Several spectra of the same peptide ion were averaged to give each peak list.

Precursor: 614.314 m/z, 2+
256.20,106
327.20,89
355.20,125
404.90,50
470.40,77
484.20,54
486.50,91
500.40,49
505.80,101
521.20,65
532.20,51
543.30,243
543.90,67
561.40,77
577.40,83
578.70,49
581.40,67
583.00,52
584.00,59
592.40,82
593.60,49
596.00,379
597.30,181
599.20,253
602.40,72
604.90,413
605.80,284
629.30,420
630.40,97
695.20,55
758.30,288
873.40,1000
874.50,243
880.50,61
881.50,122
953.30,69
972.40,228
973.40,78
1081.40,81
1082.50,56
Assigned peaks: 256.20 b3; 327.20 a4; 355.20 b4; 470.40 b5; 532.20 y4; 543.30 y9^2; 578.70 y10^2; 581.40 b6-H2O; 599.20 b6; 604.90 precursor-H2O^2; 629.30 y5; 630.40 y5 isotope; 758.30 y6; 873.40 y7; 874.50 y7 isotope; 953.30 b9; 972.40 y8; 973.40 y8 isotope; 1081.40 b10; 1082.50 b10 isotope
Top candidate: AALVDEPEQQK
Confidence: confident
Modified residues: none; Elemental formula: C52H86N14O20; Theoretical neutral mass: 1226.6143 Da; Intensity explained: 66%; Bond coverage: 9 of 10; Protein match: Pre-mRNA-processing protein prp40 (prp40, O14176); Location: 107-117; Species: Schizosaccharomyces pombe; Residues whose order the peaks leave open: E8-Q9

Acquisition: Sample species: Schizosaccharomyces pombe. Peptide fragmentation: CID. The fragment scans are low resolution (about ±0.5 m/z).